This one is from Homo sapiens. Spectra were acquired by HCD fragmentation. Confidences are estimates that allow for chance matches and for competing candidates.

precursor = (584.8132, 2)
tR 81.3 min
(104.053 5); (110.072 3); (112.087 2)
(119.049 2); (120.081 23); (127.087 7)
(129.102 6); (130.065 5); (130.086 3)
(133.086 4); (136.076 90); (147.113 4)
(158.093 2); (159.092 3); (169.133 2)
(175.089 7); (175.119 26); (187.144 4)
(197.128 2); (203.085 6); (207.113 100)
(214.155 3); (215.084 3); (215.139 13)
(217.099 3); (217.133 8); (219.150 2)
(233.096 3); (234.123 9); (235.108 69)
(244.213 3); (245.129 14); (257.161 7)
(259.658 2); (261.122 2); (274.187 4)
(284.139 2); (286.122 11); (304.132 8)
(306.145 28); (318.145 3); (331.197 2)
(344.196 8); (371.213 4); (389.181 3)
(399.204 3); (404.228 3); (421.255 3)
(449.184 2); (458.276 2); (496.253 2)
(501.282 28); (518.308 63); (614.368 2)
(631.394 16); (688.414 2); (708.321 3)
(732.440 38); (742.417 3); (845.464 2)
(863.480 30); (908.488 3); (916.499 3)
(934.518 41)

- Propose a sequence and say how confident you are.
  AYAMTIPFVR [confident]

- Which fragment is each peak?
  imm M 104.053
imm R-NH3 112.087
imm F 120.081
imm Y 136.076
y1-NH3 158.093
AM-CO internal 175.089
y1 175.119
TI-CO internal 187.144
TI-H2O internal 197.128
AM internal 203.085
a2 207.113
MT-H2O internal 215.084
TI internal 215.139
b2-H2O 217.099
PF-CO internal 217.133
MT internal 233.096
b2 235.108
PF internal 245.129
y2-NH3 257.161
y2 274.187
AMT-H2O internal 286.122
AMT internal 304.132
b3 306.145
PFV internal 344.196
y3-NH3 404.228
y3 421.255
y4-NH3 501.282
y4 518.308
y5-NH3 614.368
y5 631.394
y6 732.440
y7-H2O 845.464
y7 863.480
y8-H2O 916.499
y8 934.518